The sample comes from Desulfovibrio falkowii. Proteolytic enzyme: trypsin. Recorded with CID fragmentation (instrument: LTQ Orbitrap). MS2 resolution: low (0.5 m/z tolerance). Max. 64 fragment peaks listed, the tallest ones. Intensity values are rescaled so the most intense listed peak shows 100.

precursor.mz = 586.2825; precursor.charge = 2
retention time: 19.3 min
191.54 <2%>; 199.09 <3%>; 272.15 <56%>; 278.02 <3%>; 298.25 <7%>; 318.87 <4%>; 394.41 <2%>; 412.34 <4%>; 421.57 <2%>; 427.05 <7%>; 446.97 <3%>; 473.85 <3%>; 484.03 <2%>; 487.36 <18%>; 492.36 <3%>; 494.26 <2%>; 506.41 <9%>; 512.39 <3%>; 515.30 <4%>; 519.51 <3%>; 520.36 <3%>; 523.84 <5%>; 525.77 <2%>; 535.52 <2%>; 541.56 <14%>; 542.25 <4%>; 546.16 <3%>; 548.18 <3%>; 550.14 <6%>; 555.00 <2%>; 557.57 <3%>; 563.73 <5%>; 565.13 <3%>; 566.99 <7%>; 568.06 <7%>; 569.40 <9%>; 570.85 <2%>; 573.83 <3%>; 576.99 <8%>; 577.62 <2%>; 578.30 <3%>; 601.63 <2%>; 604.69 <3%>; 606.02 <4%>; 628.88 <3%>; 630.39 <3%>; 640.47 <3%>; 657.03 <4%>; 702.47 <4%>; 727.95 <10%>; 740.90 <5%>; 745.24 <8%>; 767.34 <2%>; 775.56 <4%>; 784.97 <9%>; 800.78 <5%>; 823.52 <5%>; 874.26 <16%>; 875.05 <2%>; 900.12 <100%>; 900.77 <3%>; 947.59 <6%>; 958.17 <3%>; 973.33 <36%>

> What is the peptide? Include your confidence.
VVVEDDAGDPR
Probability: 0.99

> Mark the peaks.
b2 199.09, y2 272.15, b3 298.25, y9^2 487.36, y5 515.30, b5 542.25, parent-H2O^2 576.99, y7 745.24, b8-H2O 767.34, y8 874.26, b9 900.12, y9 973.33

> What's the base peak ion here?
Identity of m/z 900.12: b9 - the first 9 residues (VVVEDDAGD), charge 1+.